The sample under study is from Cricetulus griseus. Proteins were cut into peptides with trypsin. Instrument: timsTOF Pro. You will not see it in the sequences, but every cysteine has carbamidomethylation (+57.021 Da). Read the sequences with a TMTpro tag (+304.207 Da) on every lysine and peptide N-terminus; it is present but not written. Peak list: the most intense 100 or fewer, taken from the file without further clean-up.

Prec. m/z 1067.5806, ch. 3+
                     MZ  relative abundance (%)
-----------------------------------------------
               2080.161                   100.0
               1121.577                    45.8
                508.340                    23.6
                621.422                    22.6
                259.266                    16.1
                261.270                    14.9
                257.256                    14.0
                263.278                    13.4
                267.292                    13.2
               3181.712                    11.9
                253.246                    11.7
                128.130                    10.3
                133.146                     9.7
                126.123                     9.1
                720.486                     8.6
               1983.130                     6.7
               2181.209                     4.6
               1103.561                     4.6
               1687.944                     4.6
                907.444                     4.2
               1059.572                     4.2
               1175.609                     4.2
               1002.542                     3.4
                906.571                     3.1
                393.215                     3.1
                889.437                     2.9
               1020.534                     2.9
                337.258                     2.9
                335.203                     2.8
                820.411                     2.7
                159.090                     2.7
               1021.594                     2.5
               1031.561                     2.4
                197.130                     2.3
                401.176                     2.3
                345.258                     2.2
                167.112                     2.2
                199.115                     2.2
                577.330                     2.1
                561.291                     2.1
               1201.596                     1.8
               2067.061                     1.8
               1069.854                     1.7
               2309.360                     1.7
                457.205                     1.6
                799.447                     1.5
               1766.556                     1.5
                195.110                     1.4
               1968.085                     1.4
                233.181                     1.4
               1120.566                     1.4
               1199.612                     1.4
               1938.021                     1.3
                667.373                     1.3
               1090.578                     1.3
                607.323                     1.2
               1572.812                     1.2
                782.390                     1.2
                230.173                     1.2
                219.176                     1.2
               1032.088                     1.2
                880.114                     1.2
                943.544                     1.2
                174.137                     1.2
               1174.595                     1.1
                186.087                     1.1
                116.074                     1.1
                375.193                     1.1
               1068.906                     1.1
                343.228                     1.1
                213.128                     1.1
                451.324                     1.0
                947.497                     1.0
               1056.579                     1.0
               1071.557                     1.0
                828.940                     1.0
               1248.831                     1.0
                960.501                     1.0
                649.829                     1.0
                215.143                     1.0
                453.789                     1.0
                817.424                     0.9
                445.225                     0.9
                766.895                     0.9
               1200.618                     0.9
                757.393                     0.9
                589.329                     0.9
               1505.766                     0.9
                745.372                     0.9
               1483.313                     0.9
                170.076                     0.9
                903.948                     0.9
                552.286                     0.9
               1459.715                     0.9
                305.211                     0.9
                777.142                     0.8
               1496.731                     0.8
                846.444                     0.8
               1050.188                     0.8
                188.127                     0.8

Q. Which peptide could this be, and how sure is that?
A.
1. SGQGDASLTPPPTPVDLELDWVLGK (0.99)

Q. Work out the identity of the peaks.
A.
* 126.123 = reporter ion
* 128.130 = reporter ion
* 133.146 = reporter ion
* 159.090 = Imm-W
* 186.087 = int. GQ
* 197.130 = int. PV
* 393.215 = int. TPPP
* 451.324 = y1
* 453.789 = y5++
* 508.340 = y2
* 577.330 = b3
* 621.422 = y3
* 720.486 = y4
* 820.411 = b6
* 889.437 = b7-H2O
* 906.571 = y5
* 907.444 = b7
* 943.544 = y14++
* 1020.534 = b8
* 1021.594 = y6
* 1031.561 = y16-H2O++
* 1032.088 = y16-NH3++
* 1103.561 = b9-H2O
* 1121.577 = b9
* 1201.596 = b10-NH3
* 1496.731 = b13-NH3
* 1687.944 = y12
* 1938.021 = b17
* 1983.130 = y15
* 2067.061 = b18
* 2080.161 = y16
* 2181.209 = y17

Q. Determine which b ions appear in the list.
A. b3, b6, b7, b8, b9, b17 and b18.

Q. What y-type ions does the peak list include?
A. y1, y2, y3, y4, y5, y6, y12, y14, y15, y16 and y17.

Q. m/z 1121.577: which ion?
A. The ion b9 gives the peak at m/z 1121.577; it corresponds to the first 9 residues (SGQGDASLT), charge 1+.

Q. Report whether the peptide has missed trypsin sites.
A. Missed sites: 0.